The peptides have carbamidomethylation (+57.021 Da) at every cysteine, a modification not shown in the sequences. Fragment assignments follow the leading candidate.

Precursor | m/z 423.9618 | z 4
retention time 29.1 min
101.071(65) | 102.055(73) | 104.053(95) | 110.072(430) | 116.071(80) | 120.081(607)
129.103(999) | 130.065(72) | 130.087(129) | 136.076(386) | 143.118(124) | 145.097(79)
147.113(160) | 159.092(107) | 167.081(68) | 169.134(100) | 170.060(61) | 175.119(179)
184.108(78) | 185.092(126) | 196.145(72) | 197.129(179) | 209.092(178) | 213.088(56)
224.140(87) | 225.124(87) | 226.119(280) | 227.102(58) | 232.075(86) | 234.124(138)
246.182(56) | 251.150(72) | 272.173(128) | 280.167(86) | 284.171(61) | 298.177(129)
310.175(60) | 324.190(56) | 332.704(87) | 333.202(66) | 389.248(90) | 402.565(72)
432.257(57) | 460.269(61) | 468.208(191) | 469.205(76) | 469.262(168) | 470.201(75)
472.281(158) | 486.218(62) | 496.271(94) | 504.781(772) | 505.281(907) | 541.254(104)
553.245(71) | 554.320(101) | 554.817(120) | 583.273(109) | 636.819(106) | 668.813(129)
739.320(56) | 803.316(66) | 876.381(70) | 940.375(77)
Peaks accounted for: 147.113 (y1), 310.175 (y2), 470.201 (y3), 803.316 (y5), 940.375 (y6), 668.813 (y10++), 129.103 (y1-H2O), 130.087 (y1-NH3), 553.245 (y4-CH4SO), 739.320 (y5-CH4SO), 876.381 (y6-CH4SO), 104.053 (Imm-M), 110.072 (Imm-H), 136.076 (Imm-Y), 159.092 (Imm-W)
Possible sequences: {"IDKPSLVHWM(ox)CYK": "confident"}
PTMs: oxidation on M10 | Formula: C77H117N19O20S2 | Theoretical neutral mass: 1691.8164 Da | Mass error: +1.0 ppm | Cleavages seen: 6 of 12 | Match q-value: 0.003

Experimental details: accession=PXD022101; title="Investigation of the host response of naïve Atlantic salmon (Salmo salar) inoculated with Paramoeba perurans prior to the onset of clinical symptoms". This one is from Salmo salar. Recorded for this sample: material: blood serum. Peptides were generated by digestion with trypsin. Instrument: Q Exactive (fragmentation by HCD).